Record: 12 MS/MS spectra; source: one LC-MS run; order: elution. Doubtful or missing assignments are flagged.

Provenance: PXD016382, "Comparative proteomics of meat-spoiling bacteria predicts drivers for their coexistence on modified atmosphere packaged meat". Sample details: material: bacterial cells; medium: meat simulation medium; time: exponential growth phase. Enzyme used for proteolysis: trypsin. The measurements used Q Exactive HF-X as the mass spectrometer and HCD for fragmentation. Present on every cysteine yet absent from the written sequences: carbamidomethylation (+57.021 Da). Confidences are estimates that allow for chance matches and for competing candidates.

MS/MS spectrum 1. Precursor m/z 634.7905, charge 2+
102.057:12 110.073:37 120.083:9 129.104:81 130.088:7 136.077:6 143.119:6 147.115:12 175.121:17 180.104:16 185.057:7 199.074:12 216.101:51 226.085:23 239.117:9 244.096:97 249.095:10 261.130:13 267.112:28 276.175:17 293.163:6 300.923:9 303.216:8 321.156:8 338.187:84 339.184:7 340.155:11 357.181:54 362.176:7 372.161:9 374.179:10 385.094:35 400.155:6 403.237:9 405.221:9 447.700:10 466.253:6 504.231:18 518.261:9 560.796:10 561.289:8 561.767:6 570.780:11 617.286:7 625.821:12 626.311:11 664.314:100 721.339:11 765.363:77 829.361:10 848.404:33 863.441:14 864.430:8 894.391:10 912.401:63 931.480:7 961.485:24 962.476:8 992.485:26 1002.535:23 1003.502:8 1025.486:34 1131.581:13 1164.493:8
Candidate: NELM[Oxidation]TPNDYR
Confidence: very high, 99%
Other candidates: nothing close
Molecular formula: C52H81N15O20S
What each peak is: {"664.314": "y5", "244.096": "b2", "338.187": "y2", "765.363": "y6", "912.401": "y7", "357.181": "b3", "216.101": "a2", "1025.486": "y8", "848.404": "y7-CH4SO", "961.485": "y8-CH4SO", "226.085": "b2-H2O", "175.121": "y1", "261.130": "internal LM[Oxidation]", "102.057": "E immonium", "340.155": "b3-NH3", "374.179": "y6-H2O 2+", "894.391": "y7-H2O", "447.700": "y7-H2O 2+", "249.095": "internal M[Oxidation]T", "321.156": "y2-NH3", "136.077": "Y immonium"}

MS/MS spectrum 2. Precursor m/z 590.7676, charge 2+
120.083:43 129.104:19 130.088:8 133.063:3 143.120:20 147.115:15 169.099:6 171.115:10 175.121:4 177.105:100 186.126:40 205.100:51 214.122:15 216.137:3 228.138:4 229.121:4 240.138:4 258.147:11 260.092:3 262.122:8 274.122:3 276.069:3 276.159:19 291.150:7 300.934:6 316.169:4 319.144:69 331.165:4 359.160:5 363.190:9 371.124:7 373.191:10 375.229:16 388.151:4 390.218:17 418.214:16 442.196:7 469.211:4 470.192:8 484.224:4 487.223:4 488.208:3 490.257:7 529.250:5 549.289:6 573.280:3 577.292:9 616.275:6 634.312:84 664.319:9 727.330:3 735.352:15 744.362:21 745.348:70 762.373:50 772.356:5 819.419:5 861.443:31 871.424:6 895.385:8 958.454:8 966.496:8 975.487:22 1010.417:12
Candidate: GLDCADCTLR
Confidence: high, 90%
Other candidates: nothing close
Molecular formula: C45H77N15O18S2
What each peak is: {"143.120": "a2", "735.352": "y6", "1010.417": "y8", "258.147": "a3", "171.115": "b2", "664.319": "y5", "895.385": "y7", "549.289": "y4", "175.121": "y1"}
Likely interfering peptide: GFNVQGSDVEK/2 at m/z 590.29, with y1 147.115, b2 205.100, y2 276.159, b3 319.144, y3 375.229, b4 418.214, y4 490.257, y5 577.292, y6 634.312, y7 762.373, y8 861.443, y9 975.487

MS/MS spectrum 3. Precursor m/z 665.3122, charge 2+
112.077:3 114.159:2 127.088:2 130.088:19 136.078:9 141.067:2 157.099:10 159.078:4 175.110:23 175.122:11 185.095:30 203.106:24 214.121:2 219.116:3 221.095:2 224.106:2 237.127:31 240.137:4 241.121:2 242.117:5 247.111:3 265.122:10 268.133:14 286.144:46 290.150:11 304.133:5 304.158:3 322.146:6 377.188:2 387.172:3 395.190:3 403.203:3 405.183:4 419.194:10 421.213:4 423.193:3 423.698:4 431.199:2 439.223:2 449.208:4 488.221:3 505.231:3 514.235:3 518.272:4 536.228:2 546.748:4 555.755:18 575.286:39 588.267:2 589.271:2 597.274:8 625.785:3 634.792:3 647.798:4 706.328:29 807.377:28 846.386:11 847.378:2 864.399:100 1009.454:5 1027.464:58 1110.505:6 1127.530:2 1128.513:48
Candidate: AMTGDSLEYTNK
Confidence: low, 60%
Other candidates: nothing close
What each peak is: {"130.088": "y1-NH3", "555.755": "y10-NH3 2+", "136.078": "Y immonium", "1110.505": "y10-NH3", "1009.454": "y9-NH3", "304.133": "b3", "505.231": "y9-NH3 2+", "1127.530": "y10"}

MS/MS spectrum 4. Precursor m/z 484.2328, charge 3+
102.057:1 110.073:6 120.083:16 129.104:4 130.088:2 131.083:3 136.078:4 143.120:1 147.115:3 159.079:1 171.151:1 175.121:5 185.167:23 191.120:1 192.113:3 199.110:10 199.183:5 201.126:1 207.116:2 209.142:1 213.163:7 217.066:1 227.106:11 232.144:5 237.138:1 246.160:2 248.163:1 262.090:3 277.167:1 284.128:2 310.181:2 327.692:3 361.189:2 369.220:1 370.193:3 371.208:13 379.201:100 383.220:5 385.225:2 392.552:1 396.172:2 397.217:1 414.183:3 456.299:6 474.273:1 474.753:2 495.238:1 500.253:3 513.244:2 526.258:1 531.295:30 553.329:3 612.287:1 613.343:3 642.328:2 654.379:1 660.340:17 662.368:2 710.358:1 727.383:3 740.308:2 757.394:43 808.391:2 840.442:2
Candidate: M[Oxidation]NVESFNLDHTK
Confidence: high, 90%
Other candidates: nothing close
Molecular formula: C61H95N17O22S
What each peak is: {"120.083": "F immonium", "110.073": "H immonium", "129.104": "y1-H2O", "147.115": "y1", "500.253": "y4", "613.343": "y5", "727.383": "y6", "262.090": "b2", "385.225": "y3", "130.088": "y1-NH3", "248.163": "y2", "102.057": "E immonium", "710.358": "y6-NH3"}

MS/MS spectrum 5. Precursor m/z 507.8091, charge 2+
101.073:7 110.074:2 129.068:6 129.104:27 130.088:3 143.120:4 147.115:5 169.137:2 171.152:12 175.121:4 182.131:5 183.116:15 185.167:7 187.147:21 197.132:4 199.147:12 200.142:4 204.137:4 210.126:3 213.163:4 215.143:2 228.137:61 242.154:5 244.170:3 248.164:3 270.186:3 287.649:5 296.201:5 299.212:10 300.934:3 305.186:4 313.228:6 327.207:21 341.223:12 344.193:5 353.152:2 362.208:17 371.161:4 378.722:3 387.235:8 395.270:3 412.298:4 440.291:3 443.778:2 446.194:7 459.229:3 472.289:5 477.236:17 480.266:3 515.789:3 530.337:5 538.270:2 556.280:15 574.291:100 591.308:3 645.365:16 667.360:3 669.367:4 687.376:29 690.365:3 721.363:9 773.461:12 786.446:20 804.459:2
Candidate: AGIKDELIR
Confidence: high, 90%
Other candidates: nothing close
Molecular formula: C44H79N13O14
What each peak is: {"645.365": "y5", "773.461": "y6", "387.235": "y6 2+", "101.073": "a2", "129.068": "b2", "530.337": "y4", "472.289": "y8 2+", "242.154": "b3", "175.121": "y1", "378.722": "y6-NH3 2+", "443.778": "y7 2+"}

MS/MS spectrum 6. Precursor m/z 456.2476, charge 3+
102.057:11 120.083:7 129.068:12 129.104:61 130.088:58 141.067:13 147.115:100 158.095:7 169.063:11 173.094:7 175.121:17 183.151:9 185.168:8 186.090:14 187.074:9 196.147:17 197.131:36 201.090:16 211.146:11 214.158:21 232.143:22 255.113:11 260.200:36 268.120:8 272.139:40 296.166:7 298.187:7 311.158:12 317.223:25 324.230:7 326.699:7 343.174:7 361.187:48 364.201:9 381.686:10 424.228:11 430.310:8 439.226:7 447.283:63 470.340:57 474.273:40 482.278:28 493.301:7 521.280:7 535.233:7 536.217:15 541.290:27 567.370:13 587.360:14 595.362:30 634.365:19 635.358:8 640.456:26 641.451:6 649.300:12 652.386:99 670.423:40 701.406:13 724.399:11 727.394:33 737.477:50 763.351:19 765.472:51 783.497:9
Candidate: QGTHEINLLEGR
Confidence: very high, 99%
Other candidates: nothing close
Molecular formula: C57H95N19O20
What each peak is: {"361.187": "y3", "474.273": "y4", "232.143": "y2", "763.351": "b7-NH3", "175.121": "y1", "536.217": "b5-NH3", "186.090": "b2", "587.360": "y5", "701.406": "y6", "649.300": "b6-NH3", "169.063": "b2-NH3", "102.057": "E immonium", "381.686": "b7-H2O 2+", "268.120": "b5-H2O 2+", "343.174": "y3-H2O", "158.095": "a2", "535.233": "b5-H2O"}
Likely interfering peptide: RDPLLGLK/2 at m/z 456.29, with y1 147.115, y2 260.200, b2 272.139, y3 317.223, y4 430.310, b4 482.278, b5 595.362, b6 652.386, b7 765.472

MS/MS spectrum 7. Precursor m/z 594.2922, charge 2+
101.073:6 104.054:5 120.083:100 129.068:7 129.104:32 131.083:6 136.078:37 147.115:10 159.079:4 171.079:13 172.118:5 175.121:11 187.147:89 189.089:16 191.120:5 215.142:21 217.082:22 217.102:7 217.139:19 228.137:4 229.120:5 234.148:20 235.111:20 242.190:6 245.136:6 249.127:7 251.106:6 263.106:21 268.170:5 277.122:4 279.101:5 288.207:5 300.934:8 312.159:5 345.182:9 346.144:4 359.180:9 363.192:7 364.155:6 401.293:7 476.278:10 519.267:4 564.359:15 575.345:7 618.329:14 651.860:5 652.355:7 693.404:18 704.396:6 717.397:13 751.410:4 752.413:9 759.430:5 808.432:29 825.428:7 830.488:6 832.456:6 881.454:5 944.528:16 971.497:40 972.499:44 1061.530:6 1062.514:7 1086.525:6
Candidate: TDYDEYLIR
Confidence: very high, 99%
Other candidates: nothing close
Molecular formula: C53H78N12O19
What each peak is: {"972.499": "y7 isotope", "971.497": "y7", "136.078": "Y immonium", "808.432": "y6", "693.404": "y5", "189.089": "a2", "564.359": "y4", "175.121": "y1", "401.293": "y3", "1086.525": "y8", "288.207": "y2"}

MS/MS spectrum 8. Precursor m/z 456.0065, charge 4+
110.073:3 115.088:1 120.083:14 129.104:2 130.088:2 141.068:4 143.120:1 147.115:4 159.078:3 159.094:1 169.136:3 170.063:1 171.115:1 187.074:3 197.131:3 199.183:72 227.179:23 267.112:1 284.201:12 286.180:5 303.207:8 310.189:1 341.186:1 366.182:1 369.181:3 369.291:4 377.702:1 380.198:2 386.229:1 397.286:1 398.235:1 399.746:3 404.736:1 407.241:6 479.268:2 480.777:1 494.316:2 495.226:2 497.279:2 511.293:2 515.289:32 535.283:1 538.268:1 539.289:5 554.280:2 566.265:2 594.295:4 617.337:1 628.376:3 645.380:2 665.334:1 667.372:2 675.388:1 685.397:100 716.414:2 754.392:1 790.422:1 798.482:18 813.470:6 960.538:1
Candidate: ADIEHVPVFPATHFIK
Confidence: high, 90%
Other candidates: nothing close
Molecular formula: C87H129N21O22
What each peak is: {"120.083": "F immonium", "407.241": "y7 2+", "813.470": "y7", "147.115": "y1", "628.376": "y11 2+", "110.073": "H immonium", "159.078": "a2", "187.074": "b2", "716.414": "y6", "566.265": "b5", "129.104": "y1-H2O", "645.380": "y5", "130.088": "y1-NH3", "665.334": "b6", "398.235": "y7-H2O 2+", "480.777": "y8 2+", "960.538": "y8", "538.268": "a5", "386.229": "y10 3+"}

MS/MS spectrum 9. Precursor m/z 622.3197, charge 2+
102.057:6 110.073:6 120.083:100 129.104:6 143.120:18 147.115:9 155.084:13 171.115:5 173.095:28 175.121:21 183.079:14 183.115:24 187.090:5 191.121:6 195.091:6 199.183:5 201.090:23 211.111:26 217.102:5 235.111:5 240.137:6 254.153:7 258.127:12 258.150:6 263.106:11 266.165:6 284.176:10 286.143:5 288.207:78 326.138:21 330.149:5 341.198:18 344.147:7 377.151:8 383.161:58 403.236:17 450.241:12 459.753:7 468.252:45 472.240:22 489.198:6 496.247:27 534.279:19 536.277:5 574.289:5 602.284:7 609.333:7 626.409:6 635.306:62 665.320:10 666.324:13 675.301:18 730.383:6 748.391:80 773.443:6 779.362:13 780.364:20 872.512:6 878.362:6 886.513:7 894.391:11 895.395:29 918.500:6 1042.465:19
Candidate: [Gln->pyro-Glu]-QVDGIIYMGHK
Confidence: very high, 99%
Other candidates: nothing close
Molecular formula: C56H86N14O16S
What each peak is: {"748.391": "y6", "635.306": "y5", "383.161": "b4", "468.252": "a5", "496.247": "b5", "211.111": "b2", "183.115": "a2", "472.240": "y4", "326.138": "b3", "341.198": "y3", "284.176": "y2", "147.115": "y1", "609.333": "b6", "459.753": "y8 2+", "489.198": "internal YMGH", "129.104": "y1-H2O", "918.500": "y8", "266.165": "y2-H2O", "110.073": "H immonium", "286.143": "internal DGI"}
Likely interfering peptide: EAFDNMMDIR/2 at m/z 621.28, with y1 175.121, b2 201.090, y2 288.207, y3 403.236, y4 534.279, y5 665.320, y6 779.362, y7 894.391

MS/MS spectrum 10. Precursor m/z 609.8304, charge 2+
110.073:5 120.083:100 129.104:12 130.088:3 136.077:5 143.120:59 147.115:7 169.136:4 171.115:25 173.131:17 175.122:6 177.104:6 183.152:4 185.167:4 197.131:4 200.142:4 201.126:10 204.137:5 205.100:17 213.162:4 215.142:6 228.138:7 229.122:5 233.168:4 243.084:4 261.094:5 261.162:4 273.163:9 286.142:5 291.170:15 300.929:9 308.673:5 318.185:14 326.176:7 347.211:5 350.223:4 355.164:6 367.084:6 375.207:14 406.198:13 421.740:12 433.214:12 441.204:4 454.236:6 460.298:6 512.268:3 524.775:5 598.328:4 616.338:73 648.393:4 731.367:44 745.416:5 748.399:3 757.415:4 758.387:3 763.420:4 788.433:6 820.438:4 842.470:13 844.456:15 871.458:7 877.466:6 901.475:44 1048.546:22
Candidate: GIFGIDPIDSGK
Confidence: very high, 99%
Other candidates: nothing close
Molecular formula: C55H87N13O18
What each peak is: {"120.083": "F immonium", "616.338": "y6", "143.120": "a2", "731.367": "y7", "901.475": "y9", "171.115": "b2", "1048.546": "y10", "205.100": "internal FG", "844.456": "y8", "291.170": "y3", "318.185": "b3", "375.207": "b4", "406.198": "y4", "129.104": "y1-H2O", "433.214": "internal FGID", "201.126": "internal ID-CO", "273.163": "y3-H2O", "147.115": "y1", "326.176": "internal IDP", "177.104": "internal FG-CO", "347.211": "a4", "286.142": "internal GID", "204.137": "y2", "308.673": "y6 2+", "229.122": "internal ID", "524.775": "y10 2+", "598.328": "y6-H2O", "233.168": "internal IF-CO", "441.204": "internal DPID", "261.162": "internal IF", "130.088": "y1-NH3"}
Likely interfering peptide: GGFIHVPYIPEQVIEK/3 at m/z 609.34, with b5 512.268, y6 745.416, y7 842.470, b8 871.458

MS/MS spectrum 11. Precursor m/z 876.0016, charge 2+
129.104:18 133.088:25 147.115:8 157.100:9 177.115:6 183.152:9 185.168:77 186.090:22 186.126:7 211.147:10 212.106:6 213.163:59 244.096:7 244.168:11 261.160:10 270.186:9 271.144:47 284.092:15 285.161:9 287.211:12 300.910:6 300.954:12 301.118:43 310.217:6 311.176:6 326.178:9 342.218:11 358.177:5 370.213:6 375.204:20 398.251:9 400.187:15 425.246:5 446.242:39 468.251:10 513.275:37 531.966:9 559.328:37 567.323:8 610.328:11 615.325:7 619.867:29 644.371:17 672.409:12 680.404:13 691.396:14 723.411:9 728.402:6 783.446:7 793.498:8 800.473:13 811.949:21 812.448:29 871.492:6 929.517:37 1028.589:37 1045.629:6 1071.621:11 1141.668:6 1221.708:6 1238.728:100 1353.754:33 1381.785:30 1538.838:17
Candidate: LVGQDPIVEQILANNK
Confidence: very high, 99%
Other candidates: nothing close
Molecular formula: C77H131N21O25
What each peak is: {"1238.728": "y11", "185.168": "a2", "213.163": "b2", "301.118": "internal GQD", "446.242": "y4", "929.517": "y8", "513.275": "b5", "559.328": "y5", "1028.589": "y9", "1353.754": "y12", "619.867": "y11 2+", "186.090": "internal GQ", "375.204": "y3", "129.104": "y1-H2O", "1538.838": "y14", "400.187": "internal VGQD", "800.473": "y7", "680.404": "internal PIVEQI", "672.409": "y6", "610.328": "b6", "211.147": "internal PI", "261.160": "y2", "285.161": "internal VGQ", "723.411": "b7", "326.178": "internal DPI", "183.152": "internal PI-CO", "270.186": "b3", "567.323": "internal PIVEQ", "147.115": "y1", "244.096": "internal QD", "783.446": "y7-NH3", "1141.668": "y10", "1221.708": "y11-NH3", "310.217": "internal PIV", "425.246": "internal DPIV", "358.177": "y3-NH3"}
Likely interfering peptide: GVNVPNVSINLPGITEK/2 at m/z 876.00, with b2 157.100, b3 271.144, b4 370.213, y6 644.371, y10 1071.621, y13 1381.785

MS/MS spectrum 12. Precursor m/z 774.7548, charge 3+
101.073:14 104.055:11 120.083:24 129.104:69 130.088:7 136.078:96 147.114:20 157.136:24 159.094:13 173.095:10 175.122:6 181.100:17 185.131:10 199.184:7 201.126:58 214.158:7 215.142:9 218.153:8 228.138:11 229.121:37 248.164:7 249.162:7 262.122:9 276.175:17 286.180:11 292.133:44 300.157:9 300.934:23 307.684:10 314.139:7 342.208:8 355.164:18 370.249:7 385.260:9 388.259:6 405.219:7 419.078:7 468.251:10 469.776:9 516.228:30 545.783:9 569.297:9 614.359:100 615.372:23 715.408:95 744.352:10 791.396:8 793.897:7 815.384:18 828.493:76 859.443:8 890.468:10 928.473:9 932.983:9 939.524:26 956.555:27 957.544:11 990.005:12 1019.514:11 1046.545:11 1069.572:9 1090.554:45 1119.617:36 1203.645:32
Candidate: FKPTWMVEAIYQITPEQLK
Confidence: very high, 99%
Other candidates: nothing close
Molecular formula: C110H168N24O29S
What each peak is: {"614.359": "y5", "136.078": "Y immonium", "715.408": "y6", "828.493": "y7", "129.104": "y1-H2O", "201.126": "internal VE-CO", "1090.554": "b9", "292.133": "internal YQ", "229.121": "internal VE", "1119.617": "y9", "1203.645": "b10", "956.555": "y8", "939.524": "y8-NH3", "120.083": "F immonium", "157.136": "internal AI-CO", "147.114": "y1", "355.164": "internal PEQ", "276.175": "b2", "101.073": "Q immonium", "159.094": "W immonium", "1019.514": "b8", "104.055": "M immonium", "185.131": "internal AI", "890.468": "b7", "307.684": "y5 2+", "744.352": "internal PTWMVE", "468.251": "internal PEQL", "545.783": "b9 2+", "469.776": "y8-H2O 2+", "215.142": "internal IT", "300.157": "internal VEA", "791.396": "b6", "130.088": "y1-NH3", "370.249": "y3-H2O", "405.219": "internal IYQ", "388.259": "y3"}